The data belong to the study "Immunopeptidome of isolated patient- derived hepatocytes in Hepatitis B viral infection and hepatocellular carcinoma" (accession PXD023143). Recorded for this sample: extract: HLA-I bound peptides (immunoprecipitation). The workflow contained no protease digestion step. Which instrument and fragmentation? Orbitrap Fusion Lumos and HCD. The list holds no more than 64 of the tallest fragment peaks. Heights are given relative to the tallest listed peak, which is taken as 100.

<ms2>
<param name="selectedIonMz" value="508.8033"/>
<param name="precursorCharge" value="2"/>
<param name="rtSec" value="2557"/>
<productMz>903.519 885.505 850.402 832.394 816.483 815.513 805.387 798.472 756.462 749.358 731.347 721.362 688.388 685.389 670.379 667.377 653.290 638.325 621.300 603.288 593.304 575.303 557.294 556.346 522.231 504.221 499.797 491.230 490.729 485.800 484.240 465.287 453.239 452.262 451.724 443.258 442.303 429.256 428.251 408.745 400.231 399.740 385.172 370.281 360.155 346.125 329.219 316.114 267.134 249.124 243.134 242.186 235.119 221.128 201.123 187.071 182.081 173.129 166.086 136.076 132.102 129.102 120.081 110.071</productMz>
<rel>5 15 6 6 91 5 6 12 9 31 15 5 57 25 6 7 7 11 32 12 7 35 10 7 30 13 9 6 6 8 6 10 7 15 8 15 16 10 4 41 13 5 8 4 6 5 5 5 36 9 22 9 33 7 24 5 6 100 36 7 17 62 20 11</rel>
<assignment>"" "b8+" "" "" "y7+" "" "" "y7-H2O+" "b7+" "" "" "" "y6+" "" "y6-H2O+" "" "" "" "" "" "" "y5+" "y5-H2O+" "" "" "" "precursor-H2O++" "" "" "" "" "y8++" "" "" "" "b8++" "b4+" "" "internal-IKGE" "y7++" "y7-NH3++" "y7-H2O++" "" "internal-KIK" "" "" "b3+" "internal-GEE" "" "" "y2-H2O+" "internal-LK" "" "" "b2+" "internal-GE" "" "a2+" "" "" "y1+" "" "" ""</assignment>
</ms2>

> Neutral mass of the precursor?
Neutral mass = 2 × (m/z − 1.00728) = 1015.592 Da.

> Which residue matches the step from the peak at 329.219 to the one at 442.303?
That is a gap of 113.084, so it matches leucine or isoleucine (L/I) (residue mass 113.084).

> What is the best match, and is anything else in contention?
SLKIKGEEL, near certain

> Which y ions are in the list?
y1, y5, y6, y7 and y8.

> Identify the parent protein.
Dynactin subunit 1 (DCTN1, Q14203), residues 958 to 966.

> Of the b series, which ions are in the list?
b2, b3, b4, b7 and b8.